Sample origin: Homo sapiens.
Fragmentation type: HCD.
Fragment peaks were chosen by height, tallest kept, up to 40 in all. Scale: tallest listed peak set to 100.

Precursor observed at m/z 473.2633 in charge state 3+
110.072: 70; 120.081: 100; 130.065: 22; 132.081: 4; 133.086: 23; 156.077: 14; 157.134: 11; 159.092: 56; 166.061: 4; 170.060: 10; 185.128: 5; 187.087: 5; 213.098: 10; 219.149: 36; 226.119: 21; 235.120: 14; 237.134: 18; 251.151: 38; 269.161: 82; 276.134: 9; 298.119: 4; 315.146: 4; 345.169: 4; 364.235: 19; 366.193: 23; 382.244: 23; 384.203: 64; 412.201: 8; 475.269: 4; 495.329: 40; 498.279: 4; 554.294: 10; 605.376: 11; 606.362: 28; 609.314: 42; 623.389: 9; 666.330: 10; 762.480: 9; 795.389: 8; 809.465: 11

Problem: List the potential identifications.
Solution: FVHPQWQLLHL [0.99]

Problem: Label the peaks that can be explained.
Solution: 269.161 (y2 +HL) | 382.244 (y3 +L) | 495.329 (y4 +L) | 623.389 (y5 +Q) | 809.465 (y6 +W) | 384.203 (b3 +FVH) | 609.314 (b5 +PQ) | 795.389 (b6 +W) | 251.151 (y2-H2O) | 364.235 (y3-H2O) | 606.362 (y5-NH3) | 366.193 (b3-H2O) | 219.149 (a2) | 226.119 (int. PQ) | 235.120 (int. HP) | 237.134 (int. VH) | 315.146 (int. QW) | 110.072 (immonium H) | 120.081 (immonium F) | 159.092 (immonium W)

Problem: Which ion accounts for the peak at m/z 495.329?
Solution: m/z 495.329 represents y4, namely the last 4 residues (LLHL), charge 1+.

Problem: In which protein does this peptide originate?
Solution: Organic anion transporter 7 (SLC22A9, Q8IVM8), residues 91 to 101; it is shared, with other genes numbering 1.